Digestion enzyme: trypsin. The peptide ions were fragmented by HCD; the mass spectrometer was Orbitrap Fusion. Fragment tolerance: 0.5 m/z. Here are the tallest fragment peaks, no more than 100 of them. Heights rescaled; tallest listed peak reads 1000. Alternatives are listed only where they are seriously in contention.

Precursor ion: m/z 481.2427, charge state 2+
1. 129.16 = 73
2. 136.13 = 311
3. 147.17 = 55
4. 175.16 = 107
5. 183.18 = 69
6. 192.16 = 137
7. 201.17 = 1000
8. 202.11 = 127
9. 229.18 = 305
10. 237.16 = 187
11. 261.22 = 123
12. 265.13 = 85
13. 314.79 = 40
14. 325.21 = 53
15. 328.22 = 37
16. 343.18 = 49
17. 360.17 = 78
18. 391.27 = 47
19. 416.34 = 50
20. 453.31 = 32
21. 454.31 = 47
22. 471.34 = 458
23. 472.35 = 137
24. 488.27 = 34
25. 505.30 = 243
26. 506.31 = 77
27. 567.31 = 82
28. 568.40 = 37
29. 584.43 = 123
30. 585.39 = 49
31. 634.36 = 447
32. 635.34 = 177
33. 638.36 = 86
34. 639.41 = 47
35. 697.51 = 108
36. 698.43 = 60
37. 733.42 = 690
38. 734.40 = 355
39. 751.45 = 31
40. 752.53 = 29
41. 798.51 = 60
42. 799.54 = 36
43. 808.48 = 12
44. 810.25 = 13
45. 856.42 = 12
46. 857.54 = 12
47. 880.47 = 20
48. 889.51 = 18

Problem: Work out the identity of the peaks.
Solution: 175.16 -> y1, 201.17 -> a2, 229.18 -> b2, 261.22 -> y2-NH3, 328.22 -> b3, 391.27 -> y3, 488.27 -> y4-NH3, 505.30 -> y4, 506.31 -> y4 isotope, 634.36 -> y5, 635.34 -> y5 isotope, 733.42 -> y6, 734.40 -> y6 isotope

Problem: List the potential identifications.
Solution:
1. DIVENICR, probability 0.99

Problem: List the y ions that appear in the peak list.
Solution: y1, y3, y4, y5 and y6.

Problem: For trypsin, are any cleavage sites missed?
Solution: Zero missed sites.

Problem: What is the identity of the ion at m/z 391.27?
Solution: It is y3 at m/z 391.27: the last 3 residues (ICR), charge 1+.